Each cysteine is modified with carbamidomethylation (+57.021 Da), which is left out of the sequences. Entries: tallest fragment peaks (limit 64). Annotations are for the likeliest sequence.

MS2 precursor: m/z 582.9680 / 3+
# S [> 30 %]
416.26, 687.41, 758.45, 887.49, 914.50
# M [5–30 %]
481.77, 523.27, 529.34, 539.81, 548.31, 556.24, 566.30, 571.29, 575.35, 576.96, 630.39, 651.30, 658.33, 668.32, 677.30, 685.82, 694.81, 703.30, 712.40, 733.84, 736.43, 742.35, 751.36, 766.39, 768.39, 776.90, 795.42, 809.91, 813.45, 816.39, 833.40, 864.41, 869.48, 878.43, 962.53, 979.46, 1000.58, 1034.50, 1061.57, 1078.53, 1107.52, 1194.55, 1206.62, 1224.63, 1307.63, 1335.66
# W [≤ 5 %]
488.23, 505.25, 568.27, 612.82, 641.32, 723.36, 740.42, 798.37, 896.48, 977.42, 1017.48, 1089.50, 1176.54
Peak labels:
- 575.35: y5
- 712.40: y6 +H
- 813.45: y7 +T
- 914.50: y8 +T
- 1061.57: y9 +F
- 1224.63: y10 +Y
- 612.82: y10++
- 776.90: y13++ +SLQ
- 523.27: b5
- 833.40: b7 +YF
- 694.81: b12++
- 751.36: b13++ +L
- 896.48: y8-H2O
- 1206.62: y10-H2O
- 1335.66: y11-NH3
- 768.39: y13-NH3++
- 505.25: b5-H2O
- 668.32: b6-H2O
- 1017.48: b9-H2O
- 685.82: b12-H2O++
- 742.35: b13-H2O++
- 576.96: p-H2O+++
ID: GHSLQYFTTHTDLVK
Certainty: high, 99%
Modifications: none | Elemental formula: C79H119N21O24 | Precursor error: +4.9 ppm | Matched intensity: 35% | Measured neutral mass: 1745.882 Da | Order taken from the database: G1-H2, S3-Q5, T11-D12, V14-K15
Apparently also in the isolation window: YLEAGTLPTAK (2+, m/z 582.32): y5 529.34, y7 687.41, y8 758.45, y9 887.49

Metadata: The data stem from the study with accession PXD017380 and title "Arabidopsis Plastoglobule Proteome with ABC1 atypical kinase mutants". Species sampled: Arabidopsis thaliana. The sample: strain: Col-0; time: 2.5 weeks growth; medium: soil, 16 hour photoperiod. The protease used was trypsin. Acquisition instrument: Q Exactive.